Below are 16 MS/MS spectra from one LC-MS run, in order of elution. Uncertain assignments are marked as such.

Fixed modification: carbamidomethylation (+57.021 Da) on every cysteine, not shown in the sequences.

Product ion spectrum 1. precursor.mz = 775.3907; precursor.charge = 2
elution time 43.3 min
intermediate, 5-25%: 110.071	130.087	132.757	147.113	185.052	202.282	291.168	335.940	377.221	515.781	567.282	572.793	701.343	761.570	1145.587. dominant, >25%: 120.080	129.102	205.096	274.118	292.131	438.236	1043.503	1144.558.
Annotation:
120.080	immonium F
129.102	y1-H2O
130.087	y1-NH3
147.113	y1
205.096	b2
274.118	b3-H2O
291.168	y3
292.131	b3
438.236	y4
567.282	y5
572.793	y10 2+
701.343	y13 2+
1043.503	y9
1144.558	y10
First choice: FGSLTSNFKEFGSK isolated at M+1 (confidence 0.99)
Residues whose order the peaks leave open: S6-K9, G12-S13

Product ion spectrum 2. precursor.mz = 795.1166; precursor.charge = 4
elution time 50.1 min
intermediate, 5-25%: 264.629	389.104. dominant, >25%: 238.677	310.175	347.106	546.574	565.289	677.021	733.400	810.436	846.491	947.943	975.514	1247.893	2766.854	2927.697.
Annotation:
310.175	y2
733.400	b6
846.491	b7
947.943	b16 2+
975.514	b8
First choice: RQLTSFIEKGQEMCADYSENTFTEYK isolated at M+2 (confidence 0.60)

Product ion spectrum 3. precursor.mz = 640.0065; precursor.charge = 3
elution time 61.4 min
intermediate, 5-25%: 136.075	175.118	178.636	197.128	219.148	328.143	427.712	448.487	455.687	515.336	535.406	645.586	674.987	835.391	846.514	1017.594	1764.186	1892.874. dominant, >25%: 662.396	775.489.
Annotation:
175.118	y1
515.336	y4
662.396	y5
775.489	y6
846.514	y7
1017.594	y9
First choice: QLGKTDCPGNALFNLLR isolated at M+1 (confidence 0.90)
Residues whose order the peaks leave open: Q1-P8, G9-N10, N14-L16

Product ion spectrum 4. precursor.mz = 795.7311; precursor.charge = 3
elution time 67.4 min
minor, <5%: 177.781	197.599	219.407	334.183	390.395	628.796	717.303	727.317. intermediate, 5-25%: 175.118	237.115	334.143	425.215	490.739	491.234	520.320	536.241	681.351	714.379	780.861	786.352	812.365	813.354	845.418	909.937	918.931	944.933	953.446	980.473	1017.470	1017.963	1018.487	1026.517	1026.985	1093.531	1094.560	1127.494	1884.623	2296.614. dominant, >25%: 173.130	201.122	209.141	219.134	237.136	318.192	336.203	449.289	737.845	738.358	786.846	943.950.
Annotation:
201.122	y2-H2O
209.141	a2
219.134	y2
237.136	b2
318.192	b3-H2O
336.203	b3
449.289	b4
490.739	b9 2+
520.320	b5
943.950	b17-H2O 2+
980.473	b9
1017.470	b18-H2O 2+
1017.963	b18-NH3 2+
1093.531	b10
First choice: HVVIACENGLPVHFDESFISL isolated at M+2 (confidence 0.50) or HVVIACEN[Deamidated]GLPVHFDESFISL isolated at M+1 (confidence 0.40)

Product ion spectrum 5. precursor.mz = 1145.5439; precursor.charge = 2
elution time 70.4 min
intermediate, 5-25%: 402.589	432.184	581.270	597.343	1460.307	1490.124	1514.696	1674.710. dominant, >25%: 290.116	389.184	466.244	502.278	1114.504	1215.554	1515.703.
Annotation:
290.116	b3
389.184	b4
466.244	y3
502.278	b5
581.270	y4
597.343	b6-H2O
1114.504	y9
1215.554	y10
1514.696	y13
1515.703	y13 M+1
1674.710	y14
First choice: TGMVLLCGEITSMAMIDYQR isolated at M+1 (confidence 0.90)
Taxon: Rattus norvegicus; Residues whose order the peaks leave open: T1-M3, G8-I10, S12-I16, Y18-R20

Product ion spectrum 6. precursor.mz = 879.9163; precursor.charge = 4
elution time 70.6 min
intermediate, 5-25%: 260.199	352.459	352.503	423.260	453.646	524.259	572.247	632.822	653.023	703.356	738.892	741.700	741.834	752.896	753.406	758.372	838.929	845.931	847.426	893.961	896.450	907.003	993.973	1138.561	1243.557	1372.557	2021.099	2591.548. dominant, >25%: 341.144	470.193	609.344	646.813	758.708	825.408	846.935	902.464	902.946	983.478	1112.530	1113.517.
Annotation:
260.199	y2
341.144	int QPD
423.260	y3
572.247	b5
609.344	y4
646.813	b11 2+
703.356	b12 2+
741.834	y12-H2O 2+
752.896	b13 2+
825.408	y6
896.450	y7
902.464	b16 2+
983.478	y8
1112.530	y9
1138.561	b10-NH3
1243.557	y10
First choice: LPSCNLEIIDHIVGNQPDQEMESASEWYLK isolated at M+1 (confidence 0.45) or LPSCNLEIIDHIVGN[Deamidated]QPDQEMESASEWYLK (confidence 0.35)
Taxon: Rattus norvegicus

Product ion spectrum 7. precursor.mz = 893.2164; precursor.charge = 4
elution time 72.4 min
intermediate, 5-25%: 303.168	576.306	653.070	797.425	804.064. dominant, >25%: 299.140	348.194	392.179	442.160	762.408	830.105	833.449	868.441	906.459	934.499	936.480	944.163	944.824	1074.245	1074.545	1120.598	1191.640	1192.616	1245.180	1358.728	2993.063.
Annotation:
348.194	b3
392.179	int YDL
442.160	int YYD
762.408	y6
830.105	y22 3+
833.449	y7
934.499	y8
1120.598	y10
1191.640	y11
First choice: ALYYDLINNPDIHSTYKELLASVTAPEKNFK isolated at M+2 (confidence 0.85)
Taxon: Rattus norvegicus; Residues whose order the peaks leave open: A1-Y3, Y4-N9, P10-L20, S22-V23, P26-K31

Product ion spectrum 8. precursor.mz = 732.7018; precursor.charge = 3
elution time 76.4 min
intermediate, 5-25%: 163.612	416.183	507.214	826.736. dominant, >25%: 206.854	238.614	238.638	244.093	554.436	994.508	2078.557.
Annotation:
244.093	b2
994.508	y8
First choice: ENMDVLEELKILVDYDEK isolated at M+1 (confidence 0.60)

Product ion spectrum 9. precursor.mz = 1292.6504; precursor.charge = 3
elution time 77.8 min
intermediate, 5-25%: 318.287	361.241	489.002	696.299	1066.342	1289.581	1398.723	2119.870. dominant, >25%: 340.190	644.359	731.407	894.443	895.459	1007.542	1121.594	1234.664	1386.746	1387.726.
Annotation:
361.241	y3
644.359	y6
731.407	y7
894.443	y8
1007.542	y9
1121.594	y10
1234.664	y11
1386.746	b13
First choice: LLADMLSTGKENIPLEFSEDCLYLNIYSPADLTK isolated at M+2 (confidence 0.60)

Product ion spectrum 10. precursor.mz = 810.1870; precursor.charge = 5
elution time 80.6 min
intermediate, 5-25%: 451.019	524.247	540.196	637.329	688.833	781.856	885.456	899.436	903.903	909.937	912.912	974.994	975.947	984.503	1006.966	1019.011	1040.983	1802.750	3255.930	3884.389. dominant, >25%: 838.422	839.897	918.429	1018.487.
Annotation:
524.247	y4
637.329	y5
688.833	b12 2+
838.422	y14 2+
885.456	y7
903.903	b15-H2O 2+
909.937	y15-NH3 2+
912.912	b15 2+
918.429	y15 2+
974.994	y16 2+
984.503	y8
1018.487	y17 2+
1040.983	b17-NH3 2+
First choice: NPQTHLKDPDMVWDFWSLCPESLHQVTFLFSDR isolated at M+1 (confidence 0.90)
Taxon: Rattus norvegicus; Residues whose order the peaks leave open: N1-V12, W13-F15, P20-Q25, T27-F28, F30-R33

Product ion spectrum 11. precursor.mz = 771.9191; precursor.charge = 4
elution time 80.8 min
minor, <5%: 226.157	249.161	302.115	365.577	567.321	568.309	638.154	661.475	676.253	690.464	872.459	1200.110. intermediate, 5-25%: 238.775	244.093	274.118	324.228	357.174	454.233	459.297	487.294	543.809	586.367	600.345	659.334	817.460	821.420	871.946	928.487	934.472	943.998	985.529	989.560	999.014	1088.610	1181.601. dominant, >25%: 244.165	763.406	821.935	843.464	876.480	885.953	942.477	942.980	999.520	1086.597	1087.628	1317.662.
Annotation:
244.093	int NE
244.165	y2
324.228	int LIP
357.174	int LNE
487.294	int PLLY
543.809	y9 2+
600.345	y5
659.334	b11 2+
763.406	y6
817.460	b7
821.420	b14 2+
876.480	y7
885.953	b15 2+
928.487	b8-H2O
942.477	b16 2+
942.980	b16 2+ M+1
989.560	y8
999.014	b17 2+
999.520	b17 2+ M+1
1317.662	b11
First choice: FRVVSLDESFHPLNELIPLLYIQDPK isolated at M+2 (confidence 0.85)
Residues whose order the peaks leave open: F1-D7, E8-H11, P12-N14, I22-D24, P25-K26

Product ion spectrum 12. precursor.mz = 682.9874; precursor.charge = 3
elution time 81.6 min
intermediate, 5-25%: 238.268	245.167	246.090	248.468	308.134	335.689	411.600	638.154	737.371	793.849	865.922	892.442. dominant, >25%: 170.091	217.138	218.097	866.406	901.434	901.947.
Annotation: none made
First choice: unidentified

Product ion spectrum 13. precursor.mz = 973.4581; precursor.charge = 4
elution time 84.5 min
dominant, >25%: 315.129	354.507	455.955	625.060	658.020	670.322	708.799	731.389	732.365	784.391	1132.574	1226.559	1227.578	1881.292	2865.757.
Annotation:
315.129	b4-H2O
708.799	b12 2+
731.389	y6
784.391	y13 2+
1226.559	y10
First choice: ASSSYYEQYHSLNEIYSWIEVITEQHPDMLQK isolated at M+2 (confidence 0.50)

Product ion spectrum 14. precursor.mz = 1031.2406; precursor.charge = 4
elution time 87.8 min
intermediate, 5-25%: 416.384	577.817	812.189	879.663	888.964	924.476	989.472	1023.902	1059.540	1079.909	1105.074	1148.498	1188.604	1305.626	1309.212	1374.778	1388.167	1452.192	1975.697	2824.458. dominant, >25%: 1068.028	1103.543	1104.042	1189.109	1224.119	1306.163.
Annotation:
1068.028	y20 2+
1103.543	y21 2+
1104.042	y21 2+ M+1
1188.604	y23 2+
1189.109	y23 2+ M+1
1224.119	y24 2+
1305.626	y25 2+
First choice: LDVDTSWQCLEYYAGLAASMAGEHIQLPGGSFGYTRR isolated at M+2 (confidence 0.60)

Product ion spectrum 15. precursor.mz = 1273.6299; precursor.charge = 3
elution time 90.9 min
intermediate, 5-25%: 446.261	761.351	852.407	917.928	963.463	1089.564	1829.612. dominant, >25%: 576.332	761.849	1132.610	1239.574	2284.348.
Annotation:
576.332	y6
761.351	b13 2+
761.849	b13 2+ M+1
852.407	b15-H2O 2+
917.928	b16-H2O 2+
963.463	b8
1132.610	y11
1239.574	b10
First choice: HFEIDAHIFEPQGISMLDADASFITNDLLGSALTK isolated at M+2 (confidence 0.50) or HFEIDAHIFEPQ[Deamidated]GISMLDADASFITNDLLGSALTK isolated at M+1 (confidence 0.05)

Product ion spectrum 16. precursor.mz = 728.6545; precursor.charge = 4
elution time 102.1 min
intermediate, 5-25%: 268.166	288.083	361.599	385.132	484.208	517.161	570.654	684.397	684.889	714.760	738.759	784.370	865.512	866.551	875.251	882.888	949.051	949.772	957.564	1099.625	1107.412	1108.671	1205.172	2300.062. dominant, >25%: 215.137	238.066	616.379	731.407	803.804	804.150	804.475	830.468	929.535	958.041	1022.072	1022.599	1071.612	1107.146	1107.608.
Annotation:
215.137	b2
268.166	int PVA
288.083	int DGD
484.208	b5-H2O
616.379	y5
714.760	y19 3+
731.407	y6
803.804	y22 3+
830.468	y7
865.512	y15 2+
929.535	y8
949.051	y17-NH3 2+
957.564	y17 2+
1022.072	y18 2+
1071.612	y19 2+
1099.625	y10
1107.146	y20 2+
First choice: TLDGDPVAVEALLRDVFGIVVDEAIRK isolated at M+1 (confidence 0.90)
Residues whose order the peaks leave open: T1-L2, D3-D5, P6-V7, A11-L12, L13-F17, G18-I19, E23-K27

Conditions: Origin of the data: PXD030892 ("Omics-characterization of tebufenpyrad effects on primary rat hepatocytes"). The sample was taken from Rattus norvegicus. Cells lysed in IP lysis buffer; media proteins acetone-precipitated; urea denaturation, TCEP reduction, iodoacetamide alkylation, trypsin digestion, C18 tip desalting; LC-MS/MS on Q Exactive. Recorded for this sample: treatment: vehicle (DMSO); dose: 0 µM (1% DMSO); time: 24 h. Protease for the digest: trypsin. Measured on Q Exactive.